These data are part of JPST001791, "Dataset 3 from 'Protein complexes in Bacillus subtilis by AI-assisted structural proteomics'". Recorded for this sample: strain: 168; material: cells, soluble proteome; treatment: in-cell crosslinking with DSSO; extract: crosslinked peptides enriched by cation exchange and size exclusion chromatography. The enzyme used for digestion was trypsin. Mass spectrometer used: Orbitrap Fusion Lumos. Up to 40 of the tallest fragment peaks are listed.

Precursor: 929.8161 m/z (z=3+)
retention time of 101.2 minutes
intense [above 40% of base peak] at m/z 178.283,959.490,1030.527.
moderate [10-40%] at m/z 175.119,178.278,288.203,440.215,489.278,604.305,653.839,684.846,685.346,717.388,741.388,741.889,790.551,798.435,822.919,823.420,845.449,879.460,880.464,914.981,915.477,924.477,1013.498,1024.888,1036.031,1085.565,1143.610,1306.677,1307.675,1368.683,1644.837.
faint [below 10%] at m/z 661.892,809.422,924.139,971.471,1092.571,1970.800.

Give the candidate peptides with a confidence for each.
AKAEGLDIPNEVMLYIANQIDSNIR
Match probability: 99%

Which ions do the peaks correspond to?
ion	m/z
y_9	1030.527
y_8	959.490
y_5	604.305
b_8	798.435
y_10	1143.610
y_6	717.388
b_15^2 iso1	823.420
y_4	489.278
b_7	685.346
y_11 iso1	1307.675
b_14^2 iso1	741.889
b_19^2	1036.031
b_14^2	741.388
precursor-17^3 iso1	924.477
b_16^2	879.460
b_15^2	822.919
b_13^2	684.846
b_17^2 iso1	915.477
y_2	288.203
y_7	845.449
y_11	1306.677
b_13	1368.683
b_17^2	914.981
b_5-17	440.215
b_15	1644.837
y_9-17	1013.498
y_1	175.119
y_11^2	653.839
precursor-17^3	924.139
b_20^2	1092.571

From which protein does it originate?
Chromosomal replication initiator protein DnaA (dnaA, P05648), residues 289 to 313.

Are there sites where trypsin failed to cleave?
1 missed: after K2.